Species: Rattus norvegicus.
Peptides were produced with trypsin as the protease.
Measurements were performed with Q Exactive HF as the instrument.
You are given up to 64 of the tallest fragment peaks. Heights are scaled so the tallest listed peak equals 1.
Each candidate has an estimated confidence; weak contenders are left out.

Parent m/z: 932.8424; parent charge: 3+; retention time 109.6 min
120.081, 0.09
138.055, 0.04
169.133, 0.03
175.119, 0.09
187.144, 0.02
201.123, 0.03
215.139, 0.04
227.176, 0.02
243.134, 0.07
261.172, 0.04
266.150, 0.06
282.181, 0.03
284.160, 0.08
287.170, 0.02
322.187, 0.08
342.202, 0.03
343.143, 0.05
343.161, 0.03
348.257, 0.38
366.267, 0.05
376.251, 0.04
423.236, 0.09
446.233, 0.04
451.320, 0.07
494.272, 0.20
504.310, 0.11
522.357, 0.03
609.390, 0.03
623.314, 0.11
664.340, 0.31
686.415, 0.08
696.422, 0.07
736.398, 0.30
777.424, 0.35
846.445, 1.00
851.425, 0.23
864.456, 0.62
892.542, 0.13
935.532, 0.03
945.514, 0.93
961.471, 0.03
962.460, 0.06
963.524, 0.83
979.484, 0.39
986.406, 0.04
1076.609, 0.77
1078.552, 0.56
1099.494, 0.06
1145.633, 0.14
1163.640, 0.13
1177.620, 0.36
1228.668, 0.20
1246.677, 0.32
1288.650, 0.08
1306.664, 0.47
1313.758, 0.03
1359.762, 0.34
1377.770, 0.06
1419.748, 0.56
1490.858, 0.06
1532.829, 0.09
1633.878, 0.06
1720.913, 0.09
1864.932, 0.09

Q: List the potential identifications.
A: (+304.21)-AQC(+57.02)LSVISTILEVVQDLEATFR
Certainty: 99%

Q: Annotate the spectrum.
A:
y1 175.119
y2 322.187
y3 423.236
y4 494.272
y5 623.314
y6 736.398
y7 851.425
y8 979.484
y9 1078.552
y10 1177.620
y11 1306.664
y12 1419.748
y13 1532.829
y14 1633.878
y15 1720.913
b1 376.251
b2 504.310
b3 664.340
b4 777.424
b5 864.456
b6 963.524
b7 1076.609
b8 1163.640
b10 1377.770
b11 1490.858
y8-H2O 961.471
y8-NH3 962.460
y11-H2O 1288.650
b5-H2O 846.445
b6-H2O 945.514
b8-H2O 1145.633
b9-H2O 1246.677
b10-H2O 1359.762
a1 348.257
a6 935.532
TI-CO internal 187.144
LS internal 201.123
TI internal 215.139
IL internal 227.176
LE internal 243.134
LEV internal 342.202
VQD internal 343.161
imm(F) 120.081